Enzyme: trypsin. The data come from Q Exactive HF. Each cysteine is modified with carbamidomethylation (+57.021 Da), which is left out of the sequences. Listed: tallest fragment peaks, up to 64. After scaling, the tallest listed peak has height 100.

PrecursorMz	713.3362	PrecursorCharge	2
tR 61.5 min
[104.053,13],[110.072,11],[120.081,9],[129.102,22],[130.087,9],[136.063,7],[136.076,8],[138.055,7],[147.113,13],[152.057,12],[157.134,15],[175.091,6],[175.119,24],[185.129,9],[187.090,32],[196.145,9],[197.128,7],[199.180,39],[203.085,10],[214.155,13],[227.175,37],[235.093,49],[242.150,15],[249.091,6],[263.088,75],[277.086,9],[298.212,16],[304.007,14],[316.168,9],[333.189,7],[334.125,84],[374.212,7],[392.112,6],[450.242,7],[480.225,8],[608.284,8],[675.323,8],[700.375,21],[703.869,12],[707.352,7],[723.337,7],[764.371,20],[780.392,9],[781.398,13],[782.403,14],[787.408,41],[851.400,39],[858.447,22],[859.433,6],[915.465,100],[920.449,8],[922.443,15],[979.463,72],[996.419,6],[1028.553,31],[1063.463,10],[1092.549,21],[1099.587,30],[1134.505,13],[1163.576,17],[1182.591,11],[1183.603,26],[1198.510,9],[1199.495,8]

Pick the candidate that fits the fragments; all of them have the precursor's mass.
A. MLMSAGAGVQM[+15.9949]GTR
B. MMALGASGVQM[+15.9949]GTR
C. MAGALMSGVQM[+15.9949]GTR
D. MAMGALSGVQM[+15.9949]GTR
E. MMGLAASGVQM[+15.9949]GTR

Option B.

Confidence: 99%
Annotated peaks: {"immonium M": 104.05, "y1": 175.12, "a2": 235.09, "internal ALG": 242.15, "b2": 263.09, "internal MAL": 316.17, "y3": 333.19, "b3": 334.13, "y4": 480.23, "y5": 608.28, "y7-CH4SO": 700.38, "y6": 707.35, "y7": 764.37, "y8-CH4SO": 787.41, "y8": 851.40, "y9-CH4SO": 858.45, "y10-CH4SO": 915.47, "y9": 922.44, "y10": 979.46, "y11-CH4SO": 1028.55, "y11": 1092.55, "y12-CH4SO": 1099.59, "y12": 1163.58}